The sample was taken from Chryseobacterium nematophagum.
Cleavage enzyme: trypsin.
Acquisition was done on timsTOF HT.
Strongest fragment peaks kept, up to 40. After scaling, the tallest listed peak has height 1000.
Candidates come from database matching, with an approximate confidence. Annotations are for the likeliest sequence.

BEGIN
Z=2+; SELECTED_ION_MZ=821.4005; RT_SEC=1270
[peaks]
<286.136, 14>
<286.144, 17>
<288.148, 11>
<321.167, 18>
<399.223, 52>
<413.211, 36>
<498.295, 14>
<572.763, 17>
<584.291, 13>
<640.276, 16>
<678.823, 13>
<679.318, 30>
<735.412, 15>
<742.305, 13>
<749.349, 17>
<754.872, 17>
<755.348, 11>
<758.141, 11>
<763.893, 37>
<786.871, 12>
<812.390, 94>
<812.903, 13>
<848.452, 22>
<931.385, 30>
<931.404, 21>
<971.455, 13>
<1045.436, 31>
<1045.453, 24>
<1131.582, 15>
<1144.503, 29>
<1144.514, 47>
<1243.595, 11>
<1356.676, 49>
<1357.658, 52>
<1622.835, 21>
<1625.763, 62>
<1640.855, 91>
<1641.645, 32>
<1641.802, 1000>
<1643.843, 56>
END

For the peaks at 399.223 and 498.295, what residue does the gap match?
The residue matching the gap of 99.072 is valine (V), residue mass 99.068.

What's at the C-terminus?
Residue: lysine (K).

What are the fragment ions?
413.211 (y(3)), 679.318 (y(5)), 931.404 (y(7)), 1045.453 (y(8)), 1144.514 (y(9)), 572.763 (y(9) 2+), 1243.595 (y(10)), 1356.676 (y(11)), 763.893 (y(13) 2+), 286.136 (b(3)), 399.223 (b(4)), 498.295 (b(5)), 848.452 (b(8)), 754.872 (y(13)-H2O 2+), 812.390 (p-H2O 2+), 812.903 (p-NH3 2+), 1641.802 (p)

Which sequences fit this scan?
DGILVVNHDEHHEK, probability 0.99

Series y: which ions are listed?
y3, y5, y7, y8, y9, y10, y11 and y13.

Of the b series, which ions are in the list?
b3, b4, b5 and b8.